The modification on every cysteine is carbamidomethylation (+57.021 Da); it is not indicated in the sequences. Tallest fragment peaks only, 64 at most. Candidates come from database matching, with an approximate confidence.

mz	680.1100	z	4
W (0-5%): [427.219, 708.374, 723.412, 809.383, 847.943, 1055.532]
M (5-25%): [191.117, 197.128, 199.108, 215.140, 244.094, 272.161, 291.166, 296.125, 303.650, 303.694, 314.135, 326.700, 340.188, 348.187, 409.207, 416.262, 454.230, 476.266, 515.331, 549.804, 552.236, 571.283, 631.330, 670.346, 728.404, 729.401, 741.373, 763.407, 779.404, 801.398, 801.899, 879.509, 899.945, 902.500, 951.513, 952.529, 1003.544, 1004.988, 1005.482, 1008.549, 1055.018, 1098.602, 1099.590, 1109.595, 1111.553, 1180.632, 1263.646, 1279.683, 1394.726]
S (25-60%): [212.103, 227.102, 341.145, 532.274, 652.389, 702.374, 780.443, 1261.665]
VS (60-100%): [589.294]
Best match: KALHSVSIDFYPNEITSLIGPSGSGK, 0.90
Formula: C122H193N31O39; Mass error: +1.4 ppm; Cleavages seen: 12 of 25; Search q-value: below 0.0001; Neutral mass: 2716.411 Da; Residues the ladder does not order: K1-S7, I8-D9, P12-E14, S17-L18, P21-S22, S24-K26
Matched peaks:
mz,ion
291.166,y3 +SGK
348.187,y4 +G
532.274,y6 +PS
589.294,y7 +G
702.374,y8 +I
902.500,y10 +SL
1003.544,y11 +T
723.412,b7
951.513,b9 +ID
476.266,b9^2
1098.602,b10 +F
549.804,b10^2
1261.665,b11 +Y
631.330,b11^2
801.398,b14^2 +PNE
729.401,b20^3
571.283,y7-H2O
1099.590,y12-NH3
801.899,y16-NH3^2
899.945,b16-NH3^2
197.128,internal IT-H2O
212.103,internal PN
215.140,internal IT
244.094,internal NE
341.145,internal PNE
454.230,internal PNEI

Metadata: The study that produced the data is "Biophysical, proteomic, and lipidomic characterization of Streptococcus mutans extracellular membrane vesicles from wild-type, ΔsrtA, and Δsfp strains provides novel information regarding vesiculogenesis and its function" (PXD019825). Taxon: Streptococcus mutans serotype C. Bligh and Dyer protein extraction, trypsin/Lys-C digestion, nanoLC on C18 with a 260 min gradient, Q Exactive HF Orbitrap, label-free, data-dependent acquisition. Sample conditions: material: cytoplasmic membrane; medium: Terleckyj defined medium; genotype: wild type. The peptides result from digestion with trypsin. Instrument of acquisition: Q Exactive HF.